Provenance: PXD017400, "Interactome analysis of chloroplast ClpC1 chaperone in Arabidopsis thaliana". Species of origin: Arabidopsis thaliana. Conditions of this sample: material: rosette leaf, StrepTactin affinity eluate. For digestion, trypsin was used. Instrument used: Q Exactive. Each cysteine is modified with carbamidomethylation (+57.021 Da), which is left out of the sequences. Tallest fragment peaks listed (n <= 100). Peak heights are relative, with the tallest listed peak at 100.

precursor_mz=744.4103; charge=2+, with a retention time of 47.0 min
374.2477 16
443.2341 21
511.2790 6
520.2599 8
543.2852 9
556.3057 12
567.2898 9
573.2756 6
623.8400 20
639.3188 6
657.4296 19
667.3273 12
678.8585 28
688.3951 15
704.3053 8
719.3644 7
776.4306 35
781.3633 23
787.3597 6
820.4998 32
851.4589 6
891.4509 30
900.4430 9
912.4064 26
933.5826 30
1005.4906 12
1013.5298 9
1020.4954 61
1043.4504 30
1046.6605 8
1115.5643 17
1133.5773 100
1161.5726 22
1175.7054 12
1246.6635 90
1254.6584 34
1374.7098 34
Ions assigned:
1133.5773	y10
1246.6635	y11
1020.4954	y9
776.4306	y7
1254.6584	b11
1374.7098	y12
891.4509	y8
678.8585	y12-H2O^2
623.8400	y11^2
1115.5643	y10-H2O
567.2898	y10^2
511.2790	b9-NH3^2
Ranked matches:
#1 LQILEDGRLTDSK (confidence 99%)
Modified residues: none
Molecular formula: C63H110N18O23
Calculated monoisotopic mass: 1486.7991 Da
Mass error: +4.7 ppm
Explained intensity: 56%
Cleavages seen: 7 of 12
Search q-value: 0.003
Cleavage: one end was not made by the enzyme